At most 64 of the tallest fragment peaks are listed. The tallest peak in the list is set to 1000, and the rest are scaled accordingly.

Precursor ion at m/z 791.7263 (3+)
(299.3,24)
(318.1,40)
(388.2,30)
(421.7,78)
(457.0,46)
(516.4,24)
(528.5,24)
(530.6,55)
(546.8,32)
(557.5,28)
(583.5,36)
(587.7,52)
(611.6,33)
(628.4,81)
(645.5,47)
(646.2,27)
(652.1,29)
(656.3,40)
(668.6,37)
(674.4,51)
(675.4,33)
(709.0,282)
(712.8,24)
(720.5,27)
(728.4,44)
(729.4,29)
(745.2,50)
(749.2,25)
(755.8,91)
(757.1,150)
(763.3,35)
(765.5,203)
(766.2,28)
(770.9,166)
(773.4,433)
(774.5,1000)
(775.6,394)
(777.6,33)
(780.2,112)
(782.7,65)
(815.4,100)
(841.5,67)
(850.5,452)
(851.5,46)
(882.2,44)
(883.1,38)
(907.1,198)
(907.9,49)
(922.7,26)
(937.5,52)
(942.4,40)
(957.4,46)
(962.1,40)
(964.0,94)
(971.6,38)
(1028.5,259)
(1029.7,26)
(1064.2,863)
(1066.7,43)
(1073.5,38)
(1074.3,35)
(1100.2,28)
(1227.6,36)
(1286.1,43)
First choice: M[+15.9949]VADQIAVLNQDFAPHDVAFR
Assignment confidence: fairly confident, 90%
Runners-up: MVSDQIAVLNQDFAPHDVAFR (doubtful, 5%)
More than one sequence is compatible with the scan.
Error: -0.5 ppm
Share of listed intensity explained: 37%
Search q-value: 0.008
What each peak is (top candidate): 841.5 = y7, 652.1 = y11++, 709.0 = y12++, 765.5 = y13++, 850.5 = y15++, 907.1 = y16++, 1028.5 = y18++, 1064.2 = y19++, 318.1 = b3, 674.4 = b6, 1100.2 = b20++, 728.4 = b7-NH3

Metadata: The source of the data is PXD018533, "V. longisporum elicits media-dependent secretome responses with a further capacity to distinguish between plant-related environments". Sample source (organism): Verticillium longisporum. Sample conditions: strain: Vl43; material: culture supernatant (exoproteome); medium: simulated xylem medium; time: 4 days in test medium after 4 days pre-culture. Digestion protease: trypsin. Fragment spectra were generated by CID and measured on LTQ Orbitrap Velos. Fragments were measured at unit resolution, so match them within 0.5 m/z.